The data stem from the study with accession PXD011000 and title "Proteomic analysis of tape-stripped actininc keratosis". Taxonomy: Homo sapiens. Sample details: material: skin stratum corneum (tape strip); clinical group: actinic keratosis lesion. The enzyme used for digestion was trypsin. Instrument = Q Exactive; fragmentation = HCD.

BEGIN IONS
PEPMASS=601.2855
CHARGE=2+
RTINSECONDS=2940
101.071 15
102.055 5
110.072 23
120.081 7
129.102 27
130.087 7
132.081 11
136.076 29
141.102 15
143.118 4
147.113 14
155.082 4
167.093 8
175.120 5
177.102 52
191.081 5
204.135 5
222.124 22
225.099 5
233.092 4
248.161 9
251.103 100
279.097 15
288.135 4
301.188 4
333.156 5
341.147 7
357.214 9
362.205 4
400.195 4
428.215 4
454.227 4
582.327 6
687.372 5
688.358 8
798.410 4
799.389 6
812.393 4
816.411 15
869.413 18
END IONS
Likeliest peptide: (cam)-FQGPDNGQGPK
Estimated confidence: low, 40%
Next best: anything else (low, 60%)
Matched peaks: 177.102 -> a1 | 129.102 -> y1-H2O | 869.413 -> y9 | 101.071 -> Q immonium | 147.113 -> y1 | 120.081 -> F immonium | 130.087 -> y1-NH3 | 333.156 -> b2 | 812.393 -> y8 | 301.188 -> y3